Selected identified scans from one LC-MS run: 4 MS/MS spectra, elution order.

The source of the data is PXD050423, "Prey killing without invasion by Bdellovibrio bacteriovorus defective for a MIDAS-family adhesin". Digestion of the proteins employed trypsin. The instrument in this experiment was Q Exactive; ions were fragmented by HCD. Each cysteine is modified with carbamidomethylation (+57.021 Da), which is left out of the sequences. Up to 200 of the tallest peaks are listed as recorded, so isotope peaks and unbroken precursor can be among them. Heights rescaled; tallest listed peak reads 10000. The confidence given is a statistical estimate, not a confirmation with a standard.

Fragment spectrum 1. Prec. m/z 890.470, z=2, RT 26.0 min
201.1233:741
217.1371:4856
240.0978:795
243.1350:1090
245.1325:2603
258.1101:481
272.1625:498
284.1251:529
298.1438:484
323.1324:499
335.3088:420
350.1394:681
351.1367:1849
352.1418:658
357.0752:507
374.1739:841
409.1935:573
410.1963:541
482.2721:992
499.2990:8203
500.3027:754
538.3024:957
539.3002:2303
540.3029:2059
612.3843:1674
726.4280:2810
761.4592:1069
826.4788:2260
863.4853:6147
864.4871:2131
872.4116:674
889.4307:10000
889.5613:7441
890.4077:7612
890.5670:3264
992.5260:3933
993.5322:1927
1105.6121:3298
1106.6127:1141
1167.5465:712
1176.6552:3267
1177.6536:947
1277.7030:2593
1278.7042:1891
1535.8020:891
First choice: MLEQTALEHNIPVQR selected as M+1 - 0.99
Ion assignments: 499.30 y4+, 612.38 y5+, 726.43 y6+, 863.49 y7+, 992.53 y8+, 1105.61 y9+, 1176.66 y10+, 1277.70 y11+, 245.13 b2+, 374.17 b3+, 1167.55 b10+, 482.27 y4-NH3+, 217.14 a2+, 240.10 EQ-H2O internal, 243.14 LE internal, 258.11 EQ internal, 500.30 y4+ 13C, 864.49 y7+ 13C, 993.53 y8+ 13C, 1106.61 y9+ 13C, 1177.65 y10+ 13C, 1278.70 y11+ 13C

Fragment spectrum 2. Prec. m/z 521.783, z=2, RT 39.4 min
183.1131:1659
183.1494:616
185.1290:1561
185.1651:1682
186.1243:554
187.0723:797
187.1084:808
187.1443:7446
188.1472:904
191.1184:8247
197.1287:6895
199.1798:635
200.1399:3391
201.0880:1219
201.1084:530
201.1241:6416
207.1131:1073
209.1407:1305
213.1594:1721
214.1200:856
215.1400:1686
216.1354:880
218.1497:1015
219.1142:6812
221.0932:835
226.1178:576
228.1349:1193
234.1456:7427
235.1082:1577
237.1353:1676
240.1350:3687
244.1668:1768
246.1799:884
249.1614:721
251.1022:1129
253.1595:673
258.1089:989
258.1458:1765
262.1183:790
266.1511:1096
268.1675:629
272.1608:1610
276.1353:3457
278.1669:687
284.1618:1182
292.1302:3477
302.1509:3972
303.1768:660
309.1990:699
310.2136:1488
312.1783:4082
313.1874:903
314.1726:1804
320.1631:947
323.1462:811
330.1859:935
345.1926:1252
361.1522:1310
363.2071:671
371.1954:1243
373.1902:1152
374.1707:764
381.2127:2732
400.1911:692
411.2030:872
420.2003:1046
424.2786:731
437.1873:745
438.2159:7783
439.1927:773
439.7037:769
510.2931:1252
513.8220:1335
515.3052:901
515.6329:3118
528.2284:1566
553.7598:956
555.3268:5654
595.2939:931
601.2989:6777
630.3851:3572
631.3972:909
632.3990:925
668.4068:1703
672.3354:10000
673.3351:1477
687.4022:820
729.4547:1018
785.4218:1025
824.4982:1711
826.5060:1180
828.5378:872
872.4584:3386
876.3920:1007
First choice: GISIAYGFSK - 0.99
Ion assignments: 234.15 y2+, 381.21 y3+, 601.30 y5+, 672.34 y6+, 785.42 y7+, 872.46 y8+, 258.15 b3+, 216.14 y2-H2O+, 363.21 y3-H2O+, 240.14 b3-H2O+, 272.16 SIA internal, 292.13 AYG internal, 673.34 y6+ 13C

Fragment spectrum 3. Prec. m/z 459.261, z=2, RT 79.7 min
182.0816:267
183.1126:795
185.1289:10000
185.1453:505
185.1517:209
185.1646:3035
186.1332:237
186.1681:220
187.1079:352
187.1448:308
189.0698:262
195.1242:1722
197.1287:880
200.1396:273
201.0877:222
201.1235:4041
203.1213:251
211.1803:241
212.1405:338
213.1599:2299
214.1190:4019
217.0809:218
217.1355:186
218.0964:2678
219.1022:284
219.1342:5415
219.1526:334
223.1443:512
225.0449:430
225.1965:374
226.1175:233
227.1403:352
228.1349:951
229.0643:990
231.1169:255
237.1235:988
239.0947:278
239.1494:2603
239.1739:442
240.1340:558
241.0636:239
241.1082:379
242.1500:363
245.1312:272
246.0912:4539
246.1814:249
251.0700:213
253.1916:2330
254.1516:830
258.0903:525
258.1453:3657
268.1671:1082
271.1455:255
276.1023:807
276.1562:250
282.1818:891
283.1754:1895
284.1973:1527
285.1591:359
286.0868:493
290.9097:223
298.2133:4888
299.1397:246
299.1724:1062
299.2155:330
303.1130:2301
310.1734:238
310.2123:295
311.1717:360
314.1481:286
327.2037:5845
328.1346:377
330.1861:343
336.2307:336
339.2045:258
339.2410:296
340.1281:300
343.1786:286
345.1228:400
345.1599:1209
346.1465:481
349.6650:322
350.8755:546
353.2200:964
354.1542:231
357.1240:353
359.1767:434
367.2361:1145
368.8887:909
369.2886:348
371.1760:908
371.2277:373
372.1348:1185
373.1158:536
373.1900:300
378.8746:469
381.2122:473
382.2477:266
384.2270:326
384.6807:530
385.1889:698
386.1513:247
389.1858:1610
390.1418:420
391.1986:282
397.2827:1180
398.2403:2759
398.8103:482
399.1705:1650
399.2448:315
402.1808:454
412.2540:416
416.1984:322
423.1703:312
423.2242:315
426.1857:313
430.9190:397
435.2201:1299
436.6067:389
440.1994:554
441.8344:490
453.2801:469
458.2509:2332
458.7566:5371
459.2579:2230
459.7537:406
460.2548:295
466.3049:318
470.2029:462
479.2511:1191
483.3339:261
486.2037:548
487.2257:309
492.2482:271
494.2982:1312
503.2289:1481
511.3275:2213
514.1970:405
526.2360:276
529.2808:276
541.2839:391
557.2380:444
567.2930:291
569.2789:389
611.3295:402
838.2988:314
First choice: IAIVNMGSL - 0.95
Ion assignments: 219.13 y2+, 276.16 y3+, 185.13 b2+, 298.21 b3+, 397.28 b4+, 511.33 b5+, 201.12 y2-H2O+, 258.15 y3-H2O+, 389.19 y4-H2O+, 503.23 y5-H2O+, 494.30 b5-NH3+, 369.29 a4+, 483.33 a5+, 459.26 prec++, 258.09 MGS-H2O internal, 276.10 MGS internal, 284.20 AIV internal, 303.11 NMG internal, 327.20 IVN internal, 345.16 VNM internal, 398.24 AIVN internal, 402.18 VNMG internal, 299.22 b3+ 13C, 399.24 AIVN internal 13C

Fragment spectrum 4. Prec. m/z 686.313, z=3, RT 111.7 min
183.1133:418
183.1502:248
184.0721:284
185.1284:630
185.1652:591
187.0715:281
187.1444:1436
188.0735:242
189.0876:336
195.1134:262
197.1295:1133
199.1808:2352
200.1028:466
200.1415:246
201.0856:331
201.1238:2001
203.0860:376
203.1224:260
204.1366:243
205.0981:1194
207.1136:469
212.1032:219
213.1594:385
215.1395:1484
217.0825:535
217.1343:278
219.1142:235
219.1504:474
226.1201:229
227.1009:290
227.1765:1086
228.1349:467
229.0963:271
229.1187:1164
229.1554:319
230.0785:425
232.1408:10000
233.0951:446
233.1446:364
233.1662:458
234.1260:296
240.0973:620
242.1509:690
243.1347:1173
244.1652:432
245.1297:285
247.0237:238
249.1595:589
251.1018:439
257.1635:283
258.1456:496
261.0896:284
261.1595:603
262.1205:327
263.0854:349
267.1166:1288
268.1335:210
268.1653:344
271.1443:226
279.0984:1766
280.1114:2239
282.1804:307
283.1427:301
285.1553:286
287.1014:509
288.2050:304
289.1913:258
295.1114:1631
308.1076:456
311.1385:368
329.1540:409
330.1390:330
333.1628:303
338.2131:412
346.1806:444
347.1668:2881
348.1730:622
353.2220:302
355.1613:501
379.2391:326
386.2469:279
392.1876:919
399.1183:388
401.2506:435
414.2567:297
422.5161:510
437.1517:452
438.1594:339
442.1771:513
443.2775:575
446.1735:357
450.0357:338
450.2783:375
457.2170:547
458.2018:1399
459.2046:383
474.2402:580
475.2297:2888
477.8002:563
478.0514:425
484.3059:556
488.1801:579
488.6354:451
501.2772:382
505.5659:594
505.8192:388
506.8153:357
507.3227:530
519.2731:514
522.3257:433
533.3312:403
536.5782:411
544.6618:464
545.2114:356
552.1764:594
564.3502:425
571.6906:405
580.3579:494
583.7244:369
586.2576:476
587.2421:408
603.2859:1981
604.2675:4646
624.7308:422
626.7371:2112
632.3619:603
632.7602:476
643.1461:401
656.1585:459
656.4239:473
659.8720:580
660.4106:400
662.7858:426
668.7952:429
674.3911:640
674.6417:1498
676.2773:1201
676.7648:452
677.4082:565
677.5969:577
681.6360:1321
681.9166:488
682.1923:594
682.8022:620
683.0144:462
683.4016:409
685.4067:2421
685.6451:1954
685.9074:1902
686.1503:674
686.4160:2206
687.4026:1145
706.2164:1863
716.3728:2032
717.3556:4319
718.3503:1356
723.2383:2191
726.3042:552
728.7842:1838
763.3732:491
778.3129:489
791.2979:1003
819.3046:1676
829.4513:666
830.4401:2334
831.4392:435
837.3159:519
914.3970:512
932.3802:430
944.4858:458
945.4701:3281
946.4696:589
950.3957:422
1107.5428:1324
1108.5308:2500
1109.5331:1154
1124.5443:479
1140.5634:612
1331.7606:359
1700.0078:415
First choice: CFEDNGLLYDLLEQN(+0.98)GR - 0.90
Ion assignments: 232.14 y2+, 347.17 y3+, 475.23 y4+, 604.27 y5+, 717.36 y6+, 830.44 y7+, 945.47 y8+, 1108.53 y9+, 308.11 b2+, 437.15 b3+, 552.18 b4+, 723.24 b6+, 330.14 y3-NH3+, 457.22 y4-H2O+, 458.20 y4-NH3+, 586.26 y5-H2O+, 587.24 y5-NH3+, 706.22 b6-NH3+, 819.30 b7-NH3+, 932.38 b8-NH3+, 280.11 a2+, 199.18 LL-CO internal, 201.12 DL-CO internal, 215.14 LE-CO internal, 227.18 LL internal, 229.12 DL internal, 230.08 DN internal, 243.13 LE internal, 251.10 YD-CO internal, 279.10 YD internal, 285.16 NGL internal, 287.10 DNG internal, 233.14 y2+ 13C, 348.17 y3+ 13C, 459.20 y4-NH3+ 13C, 831.44 y7+ 13C, 946.47 y8+ 13C, 1109.53 y9+ 13C